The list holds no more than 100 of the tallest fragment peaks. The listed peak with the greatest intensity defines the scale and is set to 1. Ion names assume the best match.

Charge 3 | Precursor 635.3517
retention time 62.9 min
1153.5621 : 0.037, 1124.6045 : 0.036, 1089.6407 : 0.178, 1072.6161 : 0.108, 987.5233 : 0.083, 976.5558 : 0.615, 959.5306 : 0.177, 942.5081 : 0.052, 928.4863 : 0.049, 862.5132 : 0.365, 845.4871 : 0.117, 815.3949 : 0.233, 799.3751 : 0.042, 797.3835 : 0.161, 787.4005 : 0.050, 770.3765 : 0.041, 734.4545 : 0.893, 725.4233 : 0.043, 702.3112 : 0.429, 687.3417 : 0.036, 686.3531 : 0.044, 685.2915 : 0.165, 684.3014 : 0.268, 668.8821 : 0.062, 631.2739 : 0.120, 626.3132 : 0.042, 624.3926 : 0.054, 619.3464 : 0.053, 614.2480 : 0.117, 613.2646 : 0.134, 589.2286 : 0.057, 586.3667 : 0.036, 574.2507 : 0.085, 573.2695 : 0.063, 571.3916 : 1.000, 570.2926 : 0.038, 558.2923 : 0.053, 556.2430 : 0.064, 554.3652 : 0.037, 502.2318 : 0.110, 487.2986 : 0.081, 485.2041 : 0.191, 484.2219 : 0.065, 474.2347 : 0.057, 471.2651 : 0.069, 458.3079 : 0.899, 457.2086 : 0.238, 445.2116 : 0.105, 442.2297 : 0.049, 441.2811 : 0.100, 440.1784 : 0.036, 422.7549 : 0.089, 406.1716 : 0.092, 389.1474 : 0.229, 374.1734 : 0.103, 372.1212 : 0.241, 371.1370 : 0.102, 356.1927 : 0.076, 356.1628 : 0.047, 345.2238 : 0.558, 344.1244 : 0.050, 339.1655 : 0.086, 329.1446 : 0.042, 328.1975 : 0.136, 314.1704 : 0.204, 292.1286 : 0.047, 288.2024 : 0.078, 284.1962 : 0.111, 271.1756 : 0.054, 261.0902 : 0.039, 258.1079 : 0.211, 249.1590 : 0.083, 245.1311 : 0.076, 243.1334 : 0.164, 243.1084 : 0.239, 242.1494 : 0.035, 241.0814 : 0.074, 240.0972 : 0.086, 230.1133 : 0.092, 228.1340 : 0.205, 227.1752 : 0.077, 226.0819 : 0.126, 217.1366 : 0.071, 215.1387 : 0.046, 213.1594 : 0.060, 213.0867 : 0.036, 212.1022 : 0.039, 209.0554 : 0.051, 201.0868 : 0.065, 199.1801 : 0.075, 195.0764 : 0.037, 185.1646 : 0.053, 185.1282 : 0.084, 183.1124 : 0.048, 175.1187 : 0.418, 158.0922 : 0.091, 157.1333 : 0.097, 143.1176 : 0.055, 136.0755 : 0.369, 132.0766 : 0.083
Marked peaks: -
Putative peptide: no reliable match
Measured neutral mass: 1903.033 Da

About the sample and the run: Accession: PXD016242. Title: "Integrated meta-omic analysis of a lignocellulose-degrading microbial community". Sample conditions: organism: SEM1b microbial consortium (Ruminiclostridium thermocellum, Coprothermobacter proteolyticus, Methanothermobacter thermautotrophicus and others); material: cells from culture; medium: spruce cellulose medium; time: 18 h. The proteins had been digested by trypsin. The fragmentation method was HCD, and the measurements were made on Q Exactive.